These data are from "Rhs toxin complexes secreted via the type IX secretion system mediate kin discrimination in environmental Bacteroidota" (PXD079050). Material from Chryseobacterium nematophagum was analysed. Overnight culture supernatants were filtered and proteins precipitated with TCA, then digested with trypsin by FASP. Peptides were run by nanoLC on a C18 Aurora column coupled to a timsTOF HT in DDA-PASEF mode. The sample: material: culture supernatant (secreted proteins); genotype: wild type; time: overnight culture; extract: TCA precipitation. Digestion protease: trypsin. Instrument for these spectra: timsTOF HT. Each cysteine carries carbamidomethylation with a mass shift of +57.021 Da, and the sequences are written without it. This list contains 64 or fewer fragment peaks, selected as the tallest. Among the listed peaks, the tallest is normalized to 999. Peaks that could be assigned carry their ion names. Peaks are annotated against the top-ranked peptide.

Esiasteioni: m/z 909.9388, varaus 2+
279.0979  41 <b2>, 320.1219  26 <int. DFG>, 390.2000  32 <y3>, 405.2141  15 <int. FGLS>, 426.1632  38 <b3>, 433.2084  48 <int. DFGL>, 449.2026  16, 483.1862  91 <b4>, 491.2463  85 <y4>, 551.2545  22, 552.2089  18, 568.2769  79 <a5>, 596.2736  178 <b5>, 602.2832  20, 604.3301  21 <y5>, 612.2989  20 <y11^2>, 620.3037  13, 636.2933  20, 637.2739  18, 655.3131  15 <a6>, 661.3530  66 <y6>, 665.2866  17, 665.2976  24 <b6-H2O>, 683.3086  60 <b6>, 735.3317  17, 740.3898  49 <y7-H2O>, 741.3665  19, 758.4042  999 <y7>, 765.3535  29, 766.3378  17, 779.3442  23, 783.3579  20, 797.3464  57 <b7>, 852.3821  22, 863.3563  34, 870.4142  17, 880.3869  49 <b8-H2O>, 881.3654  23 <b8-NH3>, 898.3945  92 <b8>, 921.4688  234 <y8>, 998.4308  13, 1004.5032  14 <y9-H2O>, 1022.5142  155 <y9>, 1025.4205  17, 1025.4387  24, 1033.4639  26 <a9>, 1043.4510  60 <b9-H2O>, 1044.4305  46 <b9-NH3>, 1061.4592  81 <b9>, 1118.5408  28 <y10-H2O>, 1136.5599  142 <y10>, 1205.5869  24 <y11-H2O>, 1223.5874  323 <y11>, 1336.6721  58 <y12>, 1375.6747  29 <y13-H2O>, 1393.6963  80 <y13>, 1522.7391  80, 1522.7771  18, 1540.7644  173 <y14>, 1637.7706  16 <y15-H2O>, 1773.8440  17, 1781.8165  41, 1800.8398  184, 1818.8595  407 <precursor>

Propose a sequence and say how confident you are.
- YDFGLSNTYPGLTNEK [99%]

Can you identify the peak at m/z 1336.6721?
The peak at m/z 1336.6721 is y12: the last 12 residues (LSNTYPGLTNEK), charge 1+.

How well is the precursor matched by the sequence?
The calculated m/z is 909.9309, so the error is +8.7 ppm.